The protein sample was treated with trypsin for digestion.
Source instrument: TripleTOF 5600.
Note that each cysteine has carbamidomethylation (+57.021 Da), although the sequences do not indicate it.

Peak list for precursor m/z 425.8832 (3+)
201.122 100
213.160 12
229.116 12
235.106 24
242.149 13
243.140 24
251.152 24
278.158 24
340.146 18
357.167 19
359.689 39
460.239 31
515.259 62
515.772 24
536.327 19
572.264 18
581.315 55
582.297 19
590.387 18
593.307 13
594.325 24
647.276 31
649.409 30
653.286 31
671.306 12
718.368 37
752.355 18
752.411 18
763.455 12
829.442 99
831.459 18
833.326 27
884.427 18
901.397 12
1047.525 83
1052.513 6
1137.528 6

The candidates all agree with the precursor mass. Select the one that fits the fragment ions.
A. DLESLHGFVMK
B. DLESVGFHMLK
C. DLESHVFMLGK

A, that is, DLESLHGFVMK. b and y ions matched: 8 for A, 3 for B and 3 for C.

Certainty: firm
Fragment ions:
m/z 201.122: a2
m/z 1047.525: y9
m/z 515.259: y9-H2O²⁺
m/z 581.315: y5
m/z 359.689: y6²⁺
m/z 718.368: y6
m/z 251.152: internal-LH
m/z 278.158: y2
m/z 831.459: y7
m/z 340.146: b3-H2O
m/z 752.355: b7
m/z 229.116: b2